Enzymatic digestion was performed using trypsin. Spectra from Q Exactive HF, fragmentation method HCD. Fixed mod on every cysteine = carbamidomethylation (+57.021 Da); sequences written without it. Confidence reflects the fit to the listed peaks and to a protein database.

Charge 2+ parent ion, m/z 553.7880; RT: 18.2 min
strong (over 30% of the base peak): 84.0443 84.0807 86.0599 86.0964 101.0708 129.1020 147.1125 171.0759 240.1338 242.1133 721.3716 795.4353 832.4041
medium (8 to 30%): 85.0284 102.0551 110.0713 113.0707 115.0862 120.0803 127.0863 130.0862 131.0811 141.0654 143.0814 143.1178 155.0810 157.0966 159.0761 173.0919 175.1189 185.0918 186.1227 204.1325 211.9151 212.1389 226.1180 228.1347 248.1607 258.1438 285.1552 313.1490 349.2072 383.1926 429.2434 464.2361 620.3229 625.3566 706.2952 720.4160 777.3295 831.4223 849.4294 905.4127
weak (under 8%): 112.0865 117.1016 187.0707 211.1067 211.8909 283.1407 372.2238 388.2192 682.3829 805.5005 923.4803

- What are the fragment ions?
  y1 +K 147.1125; y2 +T 248.1607; y3 +T 349.2072; y4 +D 464.2361; y6 +GV 620.3229; y7 +T 721.3716; y8 +Q 849.4294; b2 +GT 159.0761; b3 +V 258.1438; y1-H2O 129.1020; y1-NH3 130.0862; y8-H2O 831.4223; y8-NH3 832.4041; b2-H2O 141.0654; b3-H2O 240.1338; a2 131.0811; Q-NH3 immonium 84.0443; K-NH3 immonium 84.0807; Q immonium 101.0708

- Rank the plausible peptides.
  GTVQTGVDTTK
Est. probability: 99%

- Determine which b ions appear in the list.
  b2 and b3.